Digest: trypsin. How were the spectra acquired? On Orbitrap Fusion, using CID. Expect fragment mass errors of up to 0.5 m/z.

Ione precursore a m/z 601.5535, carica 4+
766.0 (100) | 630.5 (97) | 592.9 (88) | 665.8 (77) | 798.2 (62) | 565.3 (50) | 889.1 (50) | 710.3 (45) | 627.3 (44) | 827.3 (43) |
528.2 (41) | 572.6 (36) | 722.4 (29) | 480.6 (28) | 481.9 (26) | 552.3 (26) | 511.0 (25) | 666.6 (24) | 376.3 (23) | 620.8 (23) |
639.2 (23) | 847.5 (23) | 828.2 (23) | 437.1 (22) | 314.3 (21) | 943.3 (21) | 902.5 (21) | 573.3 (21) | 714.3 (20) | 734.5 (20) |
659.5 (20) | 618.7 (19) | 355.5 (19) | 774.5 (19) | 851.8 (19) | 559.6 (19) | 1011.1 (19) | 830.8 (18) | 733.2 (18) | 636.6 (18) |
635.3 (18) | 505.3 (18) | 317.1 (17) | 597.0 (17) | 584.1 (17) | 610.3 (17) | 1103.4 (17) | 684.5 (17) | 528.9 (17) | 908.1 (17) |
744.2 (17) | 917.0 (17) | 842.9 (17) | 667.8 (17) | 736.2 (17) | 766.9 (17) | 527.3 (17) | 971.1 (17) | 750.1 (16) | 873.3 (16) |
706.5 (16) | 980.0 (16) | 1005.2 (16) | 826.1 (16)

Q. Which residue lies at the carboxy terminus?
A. Arginine [R].

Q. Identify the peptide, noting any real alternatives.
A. HESENLYSIAC[Carbamidomethyl]DK[TMT6plex]PQQVR
Estimated confidence: 99%
Could also be: nothing close

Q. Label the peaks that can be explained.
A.
  627.3 y5
  314.3 y5^2
  630.5 y8^2
  665.8 y9^2
  722.4 y10^2
  766.0 y11^2
  847.5 y12^2
  565.3 y12^3
  873.3 b7
  572.6 b10^2
  889.1 b13^2
  610.3 y5-17
  943.3 b8-17
  528.2 b9-18^2
  710.3 b6 or b12^2